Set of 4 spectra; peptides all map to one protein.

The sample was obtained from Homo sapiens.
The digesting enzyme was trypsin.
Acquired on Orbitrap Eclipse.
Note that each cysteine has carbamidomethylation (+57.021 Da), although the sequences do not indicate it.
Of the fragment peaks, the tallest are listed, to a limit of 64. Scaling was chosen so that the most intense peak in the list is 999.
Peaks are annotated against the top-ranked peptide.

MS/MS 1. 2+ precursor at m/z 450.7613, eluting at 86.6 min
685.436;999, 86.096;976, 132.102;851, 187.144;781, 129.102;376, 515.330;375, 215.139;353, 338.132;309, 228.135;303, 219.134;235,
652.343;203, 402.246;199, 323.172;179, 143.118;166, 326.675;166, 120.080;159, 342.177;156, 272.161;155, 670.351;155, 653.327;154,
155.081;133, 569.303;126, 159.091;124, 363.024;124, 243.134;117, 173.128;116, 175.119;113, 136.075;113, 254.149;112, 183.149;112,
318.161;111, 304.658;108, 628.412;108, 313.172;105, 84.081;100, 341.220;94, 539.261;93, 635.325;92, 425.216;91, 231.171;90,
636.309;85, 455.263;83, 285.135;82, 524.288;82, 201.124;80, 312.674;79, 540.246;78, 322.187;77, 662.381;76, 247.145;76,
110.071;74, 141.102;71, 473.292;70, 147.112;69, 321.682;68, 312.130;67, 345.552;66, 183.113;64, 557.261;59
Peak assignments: immonium L/I = 86.096, y1 = 132.102, b2 = 228.135, y2 = 231.171, b3 = 341.220, internal NLN = 342.177, b4 = 455.263, b5 = 569.303, b6-18 = 652.343, b6-17 = 653.327, b6 = 670.351
Sequence: LNLNNTVL, firm, 99%

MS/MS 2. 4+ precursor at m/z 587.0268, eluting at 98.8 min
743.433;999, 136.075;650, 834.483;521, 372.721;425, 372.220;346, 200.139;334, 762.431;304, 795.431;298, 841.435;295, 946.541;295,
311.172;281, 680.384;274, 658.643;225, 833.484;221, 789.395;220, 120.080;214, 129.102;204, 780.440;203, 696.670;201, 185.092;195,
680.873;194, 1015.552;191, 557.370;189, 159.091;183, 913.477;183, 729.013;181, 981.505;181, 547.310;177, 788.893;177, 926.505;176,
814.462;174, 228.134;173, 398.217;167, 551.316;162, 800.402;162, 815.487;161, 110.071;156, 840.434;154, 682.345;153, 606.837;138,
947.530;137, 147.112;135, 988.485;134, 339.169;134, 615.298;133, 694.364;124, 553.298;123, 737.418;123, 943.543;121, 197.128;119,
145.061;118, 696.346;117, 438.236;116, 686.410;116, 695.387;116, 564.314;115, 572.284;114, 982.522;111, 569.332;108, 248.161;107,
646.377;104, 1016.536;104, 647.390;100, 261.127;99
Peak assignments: immonium H = 110.071, immonium F = 120.080, y1-18 = 129.102, b2 = 145.061, y1 = 147.112, immonium W = 159.091, y2 = 248.161, y7(2+) = 398.217, y5 = 553.298, y16(3+) = 658.643, y6 = 682.345, y17(3+) = 696.346, y13(2+) = 788.893, y13(2+) M+1 = 789.395, y7 = 795.431, y8 = 981.505
Sequence: GSNLMEHTEIDHWLEFSATK, firm, 99%

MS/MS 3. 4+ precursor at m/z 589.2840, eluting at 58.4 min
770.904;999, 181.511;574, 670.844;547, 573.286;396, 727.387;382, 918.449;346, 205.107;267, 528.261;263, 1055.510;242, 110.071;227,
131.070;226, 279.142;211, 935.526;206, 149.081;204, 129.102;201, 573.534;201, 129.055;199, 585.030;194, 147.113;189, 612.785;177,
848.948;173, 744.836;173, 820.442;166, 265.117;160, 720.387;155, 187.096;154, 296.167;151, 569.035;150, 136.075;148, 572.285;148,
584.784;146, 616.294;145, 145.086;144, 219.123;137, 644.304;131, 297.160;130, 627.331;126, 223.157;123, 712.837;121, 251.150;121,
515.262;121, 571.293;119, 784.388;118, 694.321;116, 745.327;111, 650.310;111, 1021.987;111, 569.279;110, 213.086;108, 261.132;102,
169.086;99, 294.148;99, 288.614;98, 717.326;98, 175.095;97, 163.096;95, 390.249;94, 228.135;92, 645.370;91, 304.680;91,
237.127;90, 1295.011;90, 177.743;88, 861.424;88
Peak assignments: immonium H = 110.071, y1-18 = 129.102, immonium Y = 136.075, y1 = 147.113, a2 = 223.157, b2 = 251.150, y2 = 294.148, b5(2+) = 296.167, p-64(4+) = 573.286, p-64(4+) M+1 = 573.534, p-18(4+) = 584.784, p-17(4+) = 585.030, y10(2+) = 612.785, b15(3+) = 616.294, y11(2+) = 694.321, y12-64(2+) = 712.837, b12(2+) = 717.326, y6-64 = 720.387, y12(2+) = 744.836, y6 = 784.388, b17-18(2+) = 1021.987
Sequence: HIKPDQFTYTSDHFETIM[Oxidation]K, firm, 99%

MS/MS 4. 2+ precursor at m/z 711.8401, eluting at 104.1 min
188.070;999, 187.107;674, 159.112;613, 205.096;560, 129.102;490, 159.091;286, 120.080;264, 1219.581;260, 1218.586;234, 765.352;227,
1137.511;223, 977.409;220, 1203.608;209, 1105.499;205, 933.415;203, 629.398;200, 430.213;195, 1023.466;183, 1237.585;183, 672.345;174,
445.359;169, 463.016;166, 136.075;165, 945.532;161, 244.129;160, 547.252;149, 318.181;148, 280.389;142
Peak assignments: immonium W = 159.091, a2 = 159.112, b2 = 187.107, y1 = 205.096, internal DK = 244.129, y2 = 318.181, b5 = 547.252, b8 = 977.409, y7 = 1023.466, b9 = 1105.499, y8 = 1137.511, b10 = 1218.586, b10 M+1 = 1219.581
Sequence: SVVNM[Oxidation]EWDKIW, firm, 99%

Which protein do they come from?
Bifunctional glutamate/proline--tRNA ligase (EPRS1, P07814).